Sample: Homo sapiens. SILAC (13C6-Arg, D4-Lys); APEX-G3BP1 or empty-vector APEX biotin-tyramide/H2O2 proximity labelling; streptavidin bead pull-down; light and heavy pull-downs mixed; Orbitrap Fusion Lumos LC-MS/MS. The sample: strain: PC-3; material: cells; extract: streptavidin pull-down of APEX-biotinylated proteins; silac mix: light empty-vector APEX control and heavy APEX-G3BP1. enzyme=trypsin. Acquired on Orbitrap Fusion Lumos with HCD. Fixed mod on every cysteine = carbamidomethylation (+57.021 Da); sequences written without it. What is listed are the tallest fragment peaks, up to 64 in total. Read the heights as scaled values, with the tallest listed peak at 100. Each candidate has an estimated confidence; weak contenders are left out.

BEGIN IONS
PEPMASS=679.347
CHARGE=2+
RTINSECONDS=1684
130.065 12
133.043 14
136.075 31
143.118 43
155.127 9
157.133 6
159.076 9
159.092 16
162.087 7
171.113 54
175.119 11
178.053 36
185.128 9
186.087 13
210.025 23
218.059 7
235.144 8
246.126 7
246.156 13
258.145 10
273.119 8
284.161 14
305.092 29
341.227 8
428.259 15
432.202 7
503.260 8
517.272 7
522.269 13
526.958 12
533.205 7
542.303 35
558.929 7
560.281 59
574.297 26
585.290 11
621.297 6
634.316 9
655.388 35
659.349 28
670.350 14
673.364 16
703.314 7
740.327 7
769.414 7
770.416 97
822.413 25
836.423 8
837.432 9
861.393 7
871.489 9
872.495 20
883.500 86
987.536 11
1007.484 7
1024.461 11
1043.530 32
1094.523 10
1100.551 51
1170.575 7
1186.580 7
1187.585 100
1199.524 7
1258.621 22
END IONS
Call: VASGCLDINSSVK[Label:13C(6)15N(2)] (99%)
Formula: C49[13C]6H96N14[15N]2O21S
Theoretical neutral mass: 1356.6799 Da
Share of listed intensity explained: 56%
Bonds covered: 11 of 12
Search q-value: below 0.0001
Protein match: Propionyl-CoA carboxylase beta chain, mitochondrial (PCCB, P05166)
Taxon: Homo sapiens
Measured neutral mass: 1356.679 Da
Order not fixed by the main ion series: S11-V12
Fragment assignments: y1+ 155.13 | y3+ 341.23 | y4+ 428.26 | y5+ 542.30 | y6+ 655.39 | y7+ 770.42 | y8+ 883.50 | y9+ 1043.53 | y9++ 522.27 | y10+ 1100.55 | y11+ 1187.59 | y12+ 1258.62 | b2+ 171.11 | b3+ 258.15 | b7+ 703.31 | y11-H2O++ 585.29 | y12-NH3++ 621.30 | a2+ 143.12 | precursor-H2O++ 670.35 | internal-AS 159.08 | internal-GC 218.06 | internal-SGC 305.09 | immonium C(cam) 133.04